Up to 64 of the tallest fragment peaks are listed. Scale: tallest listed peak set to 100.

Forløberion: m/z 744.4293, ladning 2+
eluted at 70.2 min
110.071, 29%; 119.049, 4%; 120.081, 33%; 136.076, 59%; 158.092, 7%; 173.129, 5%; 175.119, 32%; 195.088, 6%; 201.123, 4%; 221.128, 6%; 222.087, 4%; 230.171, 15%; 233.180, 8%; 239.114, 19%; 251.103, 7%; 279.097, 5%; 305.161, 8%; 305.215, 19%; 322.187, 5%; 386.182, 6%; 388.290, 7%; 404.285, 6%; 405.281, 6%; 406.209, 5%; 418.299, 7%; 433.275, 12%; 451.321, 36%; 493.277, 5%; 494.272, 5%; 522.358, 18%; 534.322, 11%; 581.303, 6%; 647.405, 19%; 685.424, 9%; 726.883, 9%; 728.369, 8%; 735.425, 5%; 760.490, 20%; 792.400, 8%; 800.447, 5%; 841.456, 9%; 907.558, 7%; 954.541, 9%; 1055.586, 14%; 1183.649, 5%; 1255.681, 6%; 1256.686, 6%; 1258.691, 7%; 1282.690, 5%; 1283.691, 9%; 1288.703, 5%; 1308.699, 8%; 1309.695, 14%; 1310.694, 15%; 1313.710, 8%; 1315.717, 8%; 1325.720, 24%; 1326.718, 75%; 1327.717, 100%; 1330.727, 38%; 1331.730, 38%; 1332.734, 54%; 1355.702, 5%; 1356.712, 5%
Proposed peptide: (+304.21)-QTLLFSATFR
Chance of being right: 99%
Modified residues: a TMTpro tag on the N-terminus | Elemental formula: C63[13C]7H111N15[15N]2O18 | Intensity explained: 25% | Order not shown by the fragments: A7-T8
Marked peaks: immonium F (120.08), y1-17 (158.09), y1 (175.12), y2-17 (305.16), tag ion (305.22), y2 (322.19), a1 (405.28), y3-17 (406.21), b1 (433.28), y4 (494.27), b2 (534.32), y5 (581.30), b3 (647.41), y6 (728.37), precursor-18^2 (735.43), b4 (760.49), y7 (841.46), b5 (907.56), y8 (954.54), y9 (1055.59)

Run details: Sample organism: Homo sapiens. The sample: material: cells. Peptides were generated by digestion with trypsin. The method of fragmentation was HCD.